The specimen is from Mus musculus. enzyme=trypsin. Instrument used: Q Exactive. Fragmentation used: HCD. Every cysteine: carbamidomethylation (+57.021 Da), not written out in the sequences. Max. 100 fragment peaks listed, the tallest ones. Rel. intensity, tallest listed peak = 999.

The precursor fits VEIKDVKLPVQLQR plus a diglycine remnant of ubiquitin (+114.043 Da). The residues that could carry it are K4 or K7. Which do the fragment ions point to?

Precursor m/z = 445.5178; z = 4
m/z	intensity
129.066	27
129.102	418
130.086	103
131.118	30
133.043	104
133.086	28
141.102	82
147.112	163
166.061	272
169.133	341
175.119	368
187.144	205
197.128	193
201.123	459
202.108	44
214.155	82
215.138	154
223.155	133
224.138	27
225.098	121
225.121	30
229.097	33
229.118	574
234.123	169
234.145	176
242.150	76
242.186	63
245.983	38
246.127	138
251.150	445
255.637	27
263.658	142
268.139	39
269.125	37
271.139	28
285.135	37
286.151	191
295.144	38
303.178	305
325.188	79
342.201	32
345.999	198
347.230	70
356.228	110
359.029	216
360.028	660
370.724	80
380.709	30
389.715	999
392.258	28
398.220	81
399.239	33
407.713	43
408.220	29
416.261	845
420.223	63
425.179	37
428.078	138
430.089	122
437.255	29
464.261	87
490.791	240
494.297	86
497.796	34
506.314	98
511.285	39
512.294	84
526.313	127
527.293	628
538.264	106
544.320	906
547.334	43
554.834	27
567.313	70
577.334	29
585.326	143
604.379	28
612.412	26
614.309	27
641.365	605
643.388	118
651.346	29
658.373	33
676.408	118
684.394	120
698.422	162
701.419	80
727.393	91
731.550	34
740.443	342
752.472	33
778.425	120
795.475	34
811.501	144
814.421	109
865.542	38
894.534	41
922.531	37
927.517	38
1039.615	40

The site is K7, that is, VEIKDVK(+114.04)LPVQLQR. Placement on K7 fits y10^3 at 437.255, b5 at 585.326 and b6 at 684.394; placement on K4 does not.

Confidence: 99%
Explained peaks: y1 (175.119) | a2 (201.123) | b2 (229.118) | y2-17 (286.151) | y2 (303.178) | int(PVQ) (325.188) | b3 (342.201) | y6^2 (370.724) | y3-17 (399.239) | y3 (416.261) | y10^3 (437.255) | y4-18 (526.313) | y4-17 (527.293) | y4 (544.320) | b5-18 (567.313) | b5 (585.326) | y5 (643.388) | b6 (684.394) | y6 (740.443) | b8 (1039.615)
Probably co-isolated: IHFFLSK (2+), giving y1 (147.112) | y2 (234.145) | b2 (251.150) | y3 (347.230) | b3 (398.220) | y4 (494.297) | y5 (641.365) | b5 (658.373) | y6 (778.425)